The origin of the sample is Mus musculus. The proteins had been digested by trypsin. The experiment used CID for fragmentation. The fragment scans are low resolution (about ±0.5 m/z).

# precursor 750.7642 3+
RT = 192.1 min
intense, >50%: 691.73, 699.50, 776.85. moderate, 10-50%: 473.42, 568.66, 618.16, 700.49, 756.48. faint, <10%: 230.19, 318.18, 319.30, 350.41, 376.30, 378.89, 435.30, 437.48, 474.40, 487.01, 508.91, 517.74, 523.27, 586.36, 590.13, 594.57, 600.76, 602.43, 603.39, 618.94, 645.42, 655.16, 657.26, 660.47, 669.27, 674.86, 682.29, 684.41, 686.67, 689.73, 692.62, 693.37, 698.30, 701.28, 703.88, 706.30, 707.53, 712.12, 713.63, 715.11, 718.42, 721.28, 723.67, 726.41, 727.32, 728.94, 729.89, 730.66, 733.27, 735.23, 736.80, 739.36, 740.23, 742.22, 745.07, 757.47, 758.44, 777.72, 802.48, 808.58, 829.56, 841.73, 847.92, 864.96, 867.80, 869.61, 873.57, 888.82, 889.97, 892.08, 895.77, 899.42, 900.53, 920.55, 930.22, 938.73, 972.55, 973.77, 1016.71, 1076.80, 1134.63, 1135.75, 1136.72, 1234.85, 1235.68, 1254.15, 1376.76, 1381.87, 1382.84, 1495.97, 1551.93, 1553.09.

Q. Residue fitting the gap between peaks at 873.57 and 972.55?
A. The gap comes to 98.98. The residue that fits is valine (V), residue mass 99.07.

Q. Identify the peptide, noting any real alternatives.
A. (tmt)-STGGILDVYVFLGPEPK(tmt)
Reliability: confident

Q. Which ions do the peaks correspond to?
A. 350.41 y4++, 376.30 y1, 435.30 y6++, 473.42 y2, 474.40 y2 M+1, 508.91 y7++, 568.66 b9++, 602.43 y3, 603.39 y3 M+1, 618.16 b10++, 645.42 b5, 691.73 b11++, 699.50 y4, 700.49 y4 M+1, 756.48 y5, 776.85 b13++, 869.61 y6, 873.57 b7, 888.82 y14++, 889.97 b15++, 972.55 b8, 1016.71 y7, 1135.75 b9, 1136.72 b9 M+1, 1234.85 b10, 1381.87 b11, 1382.84 b11 M+1, 1551.93 b13

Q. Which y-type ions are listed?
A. y1, y2, y3, y4, y5, y6, y7 and y14.

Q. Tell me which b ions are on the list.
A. b5, b7, b8, b9, b10, b11, b13 and b15.

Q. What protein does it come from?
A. Lysosomal alpha-glucosidase (Gaa, P70699), residues 332 to 348.